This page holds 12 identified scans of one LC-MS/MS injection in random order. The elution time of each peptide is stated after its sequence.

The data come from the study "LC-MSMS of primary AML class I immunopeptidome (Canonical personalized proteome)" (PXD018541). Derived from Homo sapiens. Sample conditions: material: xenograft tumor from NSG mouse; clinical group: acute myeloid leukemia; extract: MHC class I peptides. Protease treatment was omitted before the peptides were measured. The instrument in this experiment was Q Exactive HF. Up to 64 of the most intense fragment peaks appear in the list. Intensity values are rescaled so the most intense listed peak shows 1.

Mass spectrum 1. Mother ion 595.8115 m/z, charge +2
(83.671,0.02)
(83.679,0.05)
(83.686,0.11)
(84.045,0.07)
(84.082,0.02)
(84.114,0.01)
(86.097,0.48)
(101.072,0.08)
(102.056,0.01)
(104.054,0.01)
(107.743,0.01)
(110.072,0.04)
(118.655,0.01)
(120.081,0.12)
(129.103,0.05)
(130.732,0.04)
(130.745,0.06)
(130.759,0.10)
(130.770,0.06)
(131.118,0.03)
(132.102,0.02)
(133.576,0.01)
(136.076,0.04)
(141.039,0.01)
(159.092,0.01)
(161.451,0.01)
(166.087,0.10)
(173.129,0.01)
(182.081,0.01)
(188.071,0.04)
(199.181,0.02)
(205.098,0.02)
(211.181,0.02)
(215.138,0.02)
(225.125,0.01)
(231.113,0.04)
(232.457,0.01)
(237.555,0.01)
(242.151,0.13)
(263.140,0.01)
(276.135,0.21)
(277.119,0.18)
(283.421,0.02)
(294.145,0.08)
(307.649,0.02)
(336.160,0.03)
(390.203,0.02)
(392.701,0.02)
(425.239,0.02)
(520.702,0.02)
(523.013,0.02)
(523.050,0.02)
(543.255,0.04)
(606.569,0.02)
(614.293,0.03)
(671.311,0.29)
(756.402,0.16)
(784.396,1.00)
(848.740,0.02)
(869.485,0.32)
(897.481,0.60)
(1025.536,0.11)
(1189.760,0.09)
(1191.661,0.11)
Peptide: REQEAGLLQF
Probability correct: 0.99
Ion assignments: imm. E-H2O = 84.045; imm. L/I = 86.097; imm. Q = 101.072; imm. E = 102.056; imm. F = 120.081; y1 = 166.087; internal-LQ = 242.151; y2-H2O = 276.135; y2-NH3 = 277.119; y2 = 294.145; b5++ = 307.649; b6++ = 336.160; y3-NH3 = 390.203; b7++ = 392.701; b4 = 543.255; b5 = 614.293; b6 = 671.311; a7 = 756.402; b7 = 784.396; a8 = 869.485; b8 = 897.481; b9 = 1025.536
Elution time: 89.6 minutes

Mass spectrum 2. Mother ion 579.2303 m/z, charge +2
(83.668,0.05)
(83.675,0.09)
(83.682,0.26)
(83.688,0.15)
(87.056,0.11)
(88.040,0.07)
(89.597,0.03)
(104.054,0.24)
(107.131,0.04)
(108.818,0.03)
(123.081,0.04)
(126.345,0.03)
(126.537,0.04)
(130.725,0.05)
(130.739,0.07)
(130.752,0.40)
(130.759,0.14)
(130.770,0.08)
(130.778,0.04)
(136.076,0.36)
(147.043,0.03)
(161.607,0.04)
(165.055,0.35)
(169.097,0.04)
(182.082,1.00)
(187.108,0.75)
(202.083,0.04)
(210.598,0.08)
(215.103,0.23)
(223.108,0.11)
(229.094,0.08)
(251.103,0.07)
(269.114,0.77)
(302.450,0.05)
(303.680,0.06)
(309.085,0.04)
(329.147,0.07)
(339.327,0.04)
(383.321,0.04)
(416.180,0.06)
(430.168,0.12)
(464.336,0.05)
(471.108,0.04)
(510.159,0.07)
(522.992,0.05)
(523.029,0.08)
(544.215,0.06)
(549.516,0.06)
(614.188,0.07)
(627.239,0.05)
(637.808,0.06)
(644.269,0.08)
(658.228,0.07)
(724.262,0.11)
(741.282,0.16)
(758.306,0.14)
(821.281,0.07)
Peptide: DVNSNNNMSY
Probability correct: 0.99
Ion assignments: imm. N = 87.056; a1 = 88.040; imm. M = 104.054; imm. Y = 136.076; y1 = 182.082; a2 = 187.108; internal-NS = 202.083; b2 = 215.103; internal-NN = 229.094; y2-H2O = 251.103; y2 = 269.114; b3 = 329.147; b4 = 416.180; internal-NSNN = 430.168; b6-NH3 = 627.239; b6 = 644.269; b7-NH3 = 741.282; b7 = 758.306
Elution time: 37.3 minutes

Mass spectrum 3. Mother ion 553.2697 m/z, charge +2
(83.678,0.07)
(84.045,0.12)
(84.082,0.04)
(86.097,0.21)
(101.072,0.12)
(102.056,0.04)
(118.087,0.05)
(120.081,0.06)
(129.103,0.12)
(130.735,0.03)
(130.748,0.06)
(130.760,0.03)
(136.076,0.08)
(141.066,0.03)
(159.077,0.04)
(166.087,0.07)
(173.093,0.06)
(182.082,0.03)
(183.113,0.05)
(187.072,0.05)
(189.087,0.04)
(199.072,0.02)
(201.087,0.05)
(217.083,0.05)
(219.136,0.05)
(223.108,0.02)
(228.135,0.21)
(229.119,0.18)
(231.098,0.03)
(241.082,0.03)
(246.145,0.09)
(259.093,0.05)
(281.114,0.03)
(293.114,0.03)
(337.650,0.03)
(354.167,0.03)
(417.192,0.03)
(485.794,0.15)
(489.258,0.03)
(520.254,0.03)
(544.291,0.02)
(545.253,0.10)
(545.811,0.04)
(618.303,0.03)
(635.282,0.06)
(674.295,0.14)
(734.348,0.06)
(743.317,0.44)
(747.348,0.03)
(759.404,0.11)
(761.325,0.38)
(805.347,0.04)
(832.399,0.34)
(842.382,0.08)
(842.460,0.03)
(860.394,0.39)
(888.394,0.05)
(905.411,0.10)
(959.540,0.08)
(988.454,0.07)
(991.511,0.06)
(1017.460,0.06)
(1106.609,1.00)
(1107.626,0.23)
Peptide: REMQESVQV
Probability correct: 0.99
Ion assignments: imm. E-H2O = 84.045; imm. Q = 101.072; imm. E = 102.056; y1 = 118.087; y2-H2O = 228.135; y2-NH3 = 229.119; y2 = 246.145; b5++ = 337.650; b3 = 417.192; b4 = 545.253; b5 = 674.295; b6-H2O = 743.317; b6 = 761.325; a7 = 832.399; b7-H2O = 842.382; b7 = 860.394; b8 = 988.454
Elution time: 46.0 minutes

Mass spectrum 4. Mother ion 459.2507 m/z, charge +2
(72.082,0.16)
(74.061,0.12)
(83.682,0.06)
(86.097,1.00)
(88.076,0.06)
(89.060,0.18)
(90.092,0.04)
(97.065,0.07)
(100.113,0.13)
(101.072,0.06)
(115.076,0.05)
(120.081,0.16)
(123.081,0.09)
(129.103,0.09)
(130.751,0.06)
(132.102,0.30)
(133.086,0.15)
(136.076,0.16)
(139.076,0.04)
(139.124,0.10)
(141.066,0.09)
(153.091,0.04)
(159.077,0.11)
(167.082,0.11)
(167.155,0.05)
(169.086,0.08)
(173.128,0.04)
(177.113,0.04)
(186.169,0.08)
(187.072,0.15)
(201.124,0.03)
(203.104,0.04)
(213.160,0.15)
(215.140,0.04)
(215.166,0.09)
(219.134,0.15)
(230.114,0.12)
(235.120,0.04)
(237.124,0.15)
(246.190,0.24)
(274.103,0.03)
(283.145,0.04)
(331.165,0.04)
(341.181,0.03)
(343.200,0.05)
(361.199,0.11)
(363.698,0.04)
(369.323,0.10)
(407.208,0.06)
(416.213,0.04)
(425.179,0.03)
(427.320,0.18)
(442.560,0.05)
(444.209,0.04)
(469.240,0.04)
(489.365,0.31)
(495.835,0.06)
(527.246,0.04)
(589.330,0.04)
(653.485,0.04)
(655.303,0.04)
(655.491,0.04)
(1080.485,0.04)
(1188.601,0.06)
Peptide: GESGLTQLL
Probability correct: 0.95
Ion assignments: imm. T = 74.061; imm. L/I = 86.097; imm. Q = 101.072; y1 = 132.102; a2 = 159.077; b2 = 187.072; b3 = 274.103; internal-LTQ = 343.200; a5 = 416.213; b5 = 444.209; b6-H2O = 527.246; b7-H2O = 655.303
Elution time: 92.6 minutes

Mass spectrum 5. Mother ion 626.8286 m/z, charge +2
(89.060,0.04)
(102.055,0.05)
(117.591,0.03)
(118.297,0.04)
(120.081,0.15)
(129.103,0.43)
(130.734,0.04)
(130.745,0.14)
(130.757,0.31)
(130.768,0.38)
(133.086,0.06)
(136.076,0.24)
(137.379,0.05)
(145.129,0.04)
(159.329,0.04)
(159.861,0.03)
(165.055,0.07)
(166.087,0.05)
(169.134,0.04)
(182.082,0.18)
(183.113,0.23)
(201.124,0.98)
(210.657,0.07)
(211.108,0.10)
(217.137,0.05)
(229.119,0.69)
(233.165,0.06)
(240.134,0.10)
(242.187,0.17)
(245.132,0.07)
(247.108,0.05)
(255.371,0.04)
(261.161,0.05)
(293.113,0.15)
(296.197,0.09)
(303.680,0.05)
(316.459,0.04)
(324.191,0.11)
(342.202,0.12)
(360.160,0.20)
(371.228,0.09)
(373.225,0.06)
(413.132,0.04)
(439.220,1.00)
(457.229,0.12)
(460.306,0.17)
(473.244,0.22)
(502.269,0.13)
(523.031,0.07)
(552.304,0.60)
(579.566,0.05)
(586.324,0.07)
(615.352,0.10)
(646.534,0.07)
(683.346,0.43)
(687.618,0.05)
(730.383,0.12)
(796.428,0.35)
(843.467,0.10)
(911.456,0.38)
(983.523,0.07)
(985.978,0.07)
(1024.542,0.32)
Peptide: EVIDLMIKEY
Probability correct: 0.99
Ion assignments: a1 = 102.055; imm. Y = 136.076; y1 = 182.082; a2 = 201.124; b2-H2O = 211.108; internal-LM-CO = 217.137; b2 = 229.119; internal-IK = 242.187; internal-LM = 245.132; y2-H2O = 293.113; b3-H2O = 324.191; b3 = 342.202; internal-DLM = 360.160; internal-IKE = 371.228; internal-MIK = 373.225; y3 = 439.220; b4 = 457.229; internal-IDLM = 473.244; internal-MIKE = 502.269; y4 = 552.304; y5 = 683.346; y6 = 796.428; y7 = 911.456; y8 = 1024.542
Elution time: 96.3 minutes

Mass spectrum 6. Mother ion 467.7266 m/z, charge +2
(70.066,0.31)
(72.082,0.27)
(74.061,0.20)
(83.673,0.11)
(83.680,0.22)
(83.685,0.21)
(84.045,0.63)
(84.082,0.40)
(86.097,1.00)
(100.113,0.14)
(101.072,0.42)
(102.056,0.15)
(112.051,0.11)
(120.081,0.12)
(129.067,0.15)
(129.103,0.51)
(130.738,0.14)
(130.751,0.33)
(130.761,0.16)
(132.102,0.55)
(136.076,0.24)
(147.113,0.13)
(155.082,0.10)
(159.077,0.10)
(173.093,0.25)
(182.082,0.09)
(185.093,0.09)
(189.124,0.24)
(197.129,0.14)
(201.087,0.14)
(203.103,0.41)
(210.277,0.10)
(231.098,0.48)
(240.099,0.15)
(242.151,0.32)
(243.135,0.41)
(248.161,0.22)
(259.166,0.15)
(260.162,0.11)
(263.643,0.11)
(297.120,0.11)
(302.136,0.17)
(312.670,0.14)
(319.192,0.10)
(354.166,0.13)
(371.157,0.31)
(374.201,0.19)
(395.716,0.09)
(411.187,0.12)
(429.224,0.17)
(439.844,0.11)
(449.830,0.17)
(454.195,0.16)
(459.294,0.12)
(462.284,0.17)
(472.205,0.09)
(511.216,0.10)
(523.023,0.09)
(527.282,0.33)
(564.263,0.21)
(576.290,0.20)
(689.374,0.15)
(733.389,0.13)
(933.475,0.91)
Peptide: TEASTGQQL
Probability correct: 0.98
Ion assignments: a1 = 74.061; imm. E-H2O = 84.045; imm. L/I = 86.097; imm. Q = 101.072; imm. E = 102.056; y1 = 132.102; a2 = 203.103; b2 = 231.098; y2-H2O = 242.151; y2-NH3 = 243.135; y2 = 260.162; b3 = 302.136; b4-H2O = 371.157; b5-H2O = 472.205
Elution time: 30.4 minutes

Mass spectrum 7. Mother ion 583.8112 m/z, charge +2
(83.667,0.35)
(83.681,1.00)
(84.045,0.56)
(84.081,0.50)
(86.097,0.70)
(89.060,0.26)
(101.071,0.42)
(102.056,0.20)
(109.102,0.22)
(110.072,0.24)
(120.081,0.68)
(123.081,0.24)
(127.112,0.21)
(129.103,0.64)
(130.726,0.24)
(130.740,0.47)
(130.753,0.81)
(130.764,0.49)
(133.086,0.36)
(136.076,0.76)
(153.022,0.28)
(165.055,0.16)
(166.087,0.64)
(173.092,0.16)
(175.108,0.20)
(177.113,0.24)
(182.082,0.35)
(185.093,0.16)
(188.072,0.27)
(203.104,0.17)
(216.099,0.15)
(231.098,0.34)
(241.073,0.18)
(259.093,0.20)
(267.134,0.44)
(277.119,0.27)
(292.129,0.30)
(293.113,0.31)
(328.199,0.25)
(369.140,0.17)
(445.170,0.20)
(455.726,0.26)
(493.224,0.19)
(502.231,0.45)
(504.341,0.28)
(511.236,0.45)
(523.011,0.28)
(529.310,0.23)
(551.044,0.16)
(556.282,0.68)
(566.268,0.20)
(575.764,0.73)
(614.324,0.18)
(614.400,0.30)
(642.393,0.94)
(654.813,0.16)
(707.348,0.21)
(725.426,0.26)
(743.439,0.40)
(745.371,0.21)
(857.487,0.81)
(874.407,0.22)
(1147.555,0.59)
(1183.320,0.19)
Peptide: TTARVITNQY
Probability correct: 0.99
Ion assignments: imm. Q-NH3 = 84.045; imm. L/I = 86.097; imm. Q = 101.071; imm. Y = 136.076; a2 = 175.108; y1 = 182.082; b2-H2O = 185.093; b2 = 203.104; y2-H2O = 292.129; y2-NH3 = 293.113; b5 = 529.310; a6 = 614.400; b6 = 642.393; b7-H2O = 725.426; b7 = 743.439; b8 = 857.487
Elution time: 43.8 minutes

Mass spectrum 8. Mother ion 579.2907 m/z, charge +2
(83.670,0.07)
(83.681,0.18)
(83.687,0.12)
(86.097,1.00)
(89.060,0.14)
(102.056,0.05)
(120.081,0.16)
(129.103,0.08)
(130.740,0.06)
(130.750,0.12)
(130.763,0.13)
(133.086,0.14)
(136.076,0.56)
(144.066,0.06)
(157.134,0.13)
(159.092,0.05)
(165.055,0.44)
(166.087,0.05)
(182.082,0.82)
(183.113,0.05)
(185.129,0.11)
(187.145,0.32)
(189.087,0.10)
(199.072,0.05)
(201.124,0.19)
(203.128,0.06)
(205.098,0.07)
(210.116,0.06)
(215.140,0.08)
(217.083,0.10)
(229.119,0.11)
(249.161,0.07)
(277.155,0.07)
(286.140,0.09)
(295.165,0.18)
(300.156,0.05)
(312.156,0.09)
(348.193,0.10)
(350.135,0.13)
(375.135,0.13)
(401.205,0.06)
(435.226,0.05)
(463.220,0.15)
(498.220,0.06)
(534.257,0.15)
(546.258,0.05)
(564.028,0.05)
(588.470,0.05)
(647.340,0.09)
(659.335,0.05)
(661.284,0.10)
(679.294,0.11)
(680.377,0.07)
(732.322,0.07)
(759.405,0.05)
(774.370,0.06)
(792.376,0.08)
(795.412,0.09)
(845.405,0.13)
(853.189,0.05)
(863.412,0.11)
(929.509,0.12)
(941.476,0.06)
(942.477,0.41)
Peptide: DTIGEYIALY
Probability correct: 0.99
Ion assignments: imm. L/I = 86.097; imm. E = 102.056; imm. Y = 136.076; internal-IA-CO = 157.134; y1 = 182.082; internal-IA = 185.129; internal-TI-CO = 187.145; a2 = 189.087; b2-H2O = 199.072; internal-TI = 215.140; b2 = 217.083; y2-H2O = 277.155; y2 = 295.165; internal-IGE = 300.156; b3-H2O = 312.156; y3-H2O = 348.193; internal-GEY = 350.135; internal-TIGE = 401.205; internal-IGEY = 463.220; b5-H2O = 498.220; b6-H2O = 661.284; b6 = 679.294; b7-H2O = 774.370; b7 = 792.376; b8-H2O = 845.405; b8 = 863.412
Elution time: 105.3 minutes

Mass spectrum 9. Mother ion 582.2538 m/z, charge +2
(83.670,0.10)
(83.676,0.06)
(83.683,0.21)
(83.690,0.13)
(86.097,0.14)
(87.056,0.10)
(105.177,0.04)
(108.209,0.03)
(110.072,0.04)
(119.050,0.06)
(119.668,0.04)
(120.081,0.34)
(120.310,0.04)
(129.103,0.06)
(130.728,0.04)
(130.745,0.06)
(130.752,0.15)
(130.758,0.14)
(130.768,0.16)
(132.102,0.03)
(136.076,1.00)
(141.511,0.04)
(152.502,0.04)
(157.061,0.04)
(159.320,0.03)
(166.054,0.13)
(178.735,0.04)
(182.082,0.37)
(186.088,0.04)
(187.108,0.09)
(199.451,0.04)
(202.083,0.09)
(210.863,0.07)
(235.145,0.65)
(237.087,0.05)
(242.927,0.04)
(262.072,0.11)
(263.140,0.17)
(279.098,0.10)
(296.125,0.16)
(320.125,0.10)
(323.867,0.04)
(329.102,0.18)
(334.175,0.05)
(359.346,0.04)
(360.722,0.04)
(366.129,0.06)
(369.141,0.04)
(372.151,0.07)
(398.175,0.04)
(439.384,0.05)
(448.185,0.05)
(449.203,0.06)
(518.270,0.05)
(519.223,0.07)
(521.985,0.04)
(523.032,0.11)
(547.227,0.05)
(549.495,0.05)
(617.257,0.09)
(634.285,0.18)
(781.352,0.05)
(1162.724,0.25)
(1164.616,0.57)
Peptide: YVADANFSNY
Probability correct: 0.99
Ion assignments: imm. N = 87.056; imm. F = 120.081; imm. Y = 136.076; y1 = 182.082; internal-AN = 186.088; internal-SN = 202.083; a2 = 235.145; b2 = 263.140; y2-NH3 = 279.098; y2 = 296.125; b3 = 334.175; y3-NH3 = 366.129; internal-ADAN = 372.151; internal-DANF = 448.185; b4 = 449.203; b6-NH3 = 617.257; b6 = 634.285; b7 = 781.352
Elution time: 66.7 minutes

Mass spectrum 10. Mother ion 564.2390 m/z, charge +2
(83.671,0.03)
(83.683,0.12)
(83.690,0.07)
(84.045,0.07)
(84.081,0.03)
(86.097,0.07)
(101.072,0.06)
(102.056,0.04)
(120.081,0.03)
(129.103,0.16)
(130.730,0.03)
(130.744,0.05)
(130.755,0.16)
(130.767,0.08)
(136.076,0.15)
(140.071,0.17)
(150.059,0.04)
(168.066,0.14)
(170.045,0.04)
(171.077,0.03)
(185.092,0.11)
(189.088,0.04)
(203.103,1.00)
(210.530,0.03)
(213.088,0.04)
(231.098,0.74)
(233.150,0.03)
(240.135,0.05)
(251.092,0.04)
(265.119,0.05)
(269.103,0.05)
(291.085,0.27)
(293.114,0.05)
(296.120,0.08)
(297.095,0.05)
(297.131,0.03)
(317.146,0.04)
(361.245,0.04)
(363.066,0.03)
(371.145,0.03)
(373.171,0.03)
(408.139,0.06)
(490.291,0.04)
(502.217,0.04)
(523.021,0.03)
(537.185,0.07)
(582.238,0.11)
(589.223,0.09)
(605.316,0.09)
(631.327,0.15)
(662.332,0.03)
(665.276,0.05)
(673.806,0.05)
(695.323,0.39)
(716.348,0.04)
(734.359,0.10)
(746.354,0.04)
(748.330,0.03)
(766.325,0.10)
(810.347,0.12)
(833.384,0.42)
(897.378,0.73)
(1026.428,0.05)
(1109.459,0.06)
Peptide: TESDIREM(+15.99)M
Probability correct: 0.98
Ion assignments: imm. E-H2O = 84.045; imm. L/I = 86.097; imm. E = 102.056; y1 = 150.059; a2 = 203.103; b2-H2O = 213.088; b2 = 231.098; y2 = 297.095; y4 = 582.238; y5-CH4SO = 631.327; y5 = 695.323; y6-CH4SO = 746.354; y6 = 810.347; y7-CH4SO = 833.384; y7 = 897.378; y8 = 1026.428
Elution time: 40.4 minutes

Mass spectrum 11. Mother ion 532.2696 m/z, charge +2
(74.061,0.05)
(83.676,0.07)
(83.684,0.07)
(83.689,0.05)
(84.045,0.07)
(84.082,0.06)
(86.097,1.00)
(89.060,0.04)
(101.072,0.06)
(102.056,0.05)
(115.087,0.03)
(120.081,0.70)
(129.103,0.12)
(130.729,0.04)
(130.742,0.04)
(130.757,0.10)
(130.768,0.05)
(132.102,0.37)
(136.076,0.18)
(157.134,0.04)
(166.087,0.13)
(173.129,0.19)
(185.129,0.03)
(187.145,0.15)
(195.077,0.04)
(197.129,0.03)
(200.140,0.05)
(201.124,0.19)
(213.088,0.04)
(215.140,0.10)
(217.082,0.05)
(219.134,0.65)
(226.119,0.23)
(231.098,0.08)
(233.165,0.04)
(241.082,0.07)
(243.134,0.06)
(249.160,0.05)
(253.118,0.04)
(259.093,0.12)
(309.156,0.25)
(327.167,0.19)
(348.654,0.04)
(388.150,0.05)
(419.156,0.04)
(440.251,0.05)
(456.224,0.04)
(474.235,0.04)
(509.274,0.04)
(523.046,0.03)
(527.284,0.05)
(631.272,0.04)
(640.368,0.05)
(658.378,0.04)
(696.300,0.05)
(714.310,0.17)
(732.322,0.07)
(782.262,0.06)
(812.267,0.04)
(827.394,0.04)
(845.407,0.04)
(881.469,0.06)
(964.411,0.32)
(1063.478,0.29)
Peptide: EEFPQTLSL
Probability correct: 0.99
Ion assignments: imm. T = 74.061; imm. E-H2O = 84.045; imm. L/I = 86.097; imm. Q = 101.072; a1 = 102.056; imm. F = 120.081; y1 = 132.102; internal-TL-CO = 187.145; internal-TL-H2O = 197.129; y2-H2O = 201.124; internal-TL = 215.140; y2 = 219.134; internal-PQ = 226.119; a2 = 231.098; b2-H2O = 241.082; b2 = 259.093; internal-PQT-H2O = 309.156; internal-PQT = 327.167; b3-H2O = 388.150; internal-PQTL = 440.251; internal-FPQT = 474.235; internal-PQTLS = 527.284; b5 = 631.272; y6-H2O = 640.368; y6 = 658.378; b6-H2O = 714.310; b6 = 732.322; b7-H2O = 827.394; b7 = 845.407
Elution time: 94.9 minutes

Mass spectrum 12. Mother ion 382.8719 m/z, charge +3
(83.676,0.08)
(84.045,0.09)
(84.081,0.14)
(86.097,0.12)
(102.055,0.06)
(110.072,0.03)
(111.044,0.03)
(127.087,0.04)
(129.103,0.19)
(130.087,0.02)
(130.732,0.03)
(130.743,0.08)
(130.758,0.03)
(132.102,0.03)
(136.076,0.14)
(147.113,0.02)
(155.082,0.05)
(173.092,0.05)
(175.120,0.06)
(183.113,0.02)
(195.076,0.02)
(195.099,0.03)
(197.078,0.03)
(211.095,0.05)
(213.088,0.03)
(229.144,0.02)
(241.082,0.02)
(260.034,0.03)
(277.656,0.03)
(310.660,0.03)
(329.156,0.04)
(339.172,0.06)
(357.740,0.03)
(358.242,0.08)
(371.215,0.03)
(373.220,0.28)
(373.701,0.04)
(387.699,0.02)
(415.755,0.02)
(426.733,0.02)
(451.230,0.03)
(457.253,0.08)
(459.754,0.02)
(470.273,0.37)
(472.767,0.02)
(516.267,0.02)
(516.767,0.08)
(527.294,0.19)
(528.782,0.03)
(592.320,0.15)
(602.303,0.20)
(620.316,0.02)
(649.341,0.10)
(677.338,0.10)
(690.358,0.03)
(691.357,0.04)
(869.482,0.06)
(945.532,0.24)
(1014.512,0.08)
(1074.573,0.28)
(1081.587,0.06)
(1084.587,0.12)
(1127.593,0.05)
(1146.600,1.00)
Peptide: GRDKYGPPTR
Probability correct: 0.99
Ion assignments: imm. K-NH3 = 84.081; imm. Y = 136.076; y1 = 175.120; b5++ = 310.660; b3 = 329.156; b6++ = 339.172; y3 = 373.220; b7++ = 387.699; b4 = 457.253; y4 = 470.273; y5 = 527.294; a5 = 592.320; b5-H2O = 602.303; b5 = 620.316; a6 = 649.341; b6 = 677.338; y6 = 690.358; prec = 1146.600
Elution time: 18.7 minutes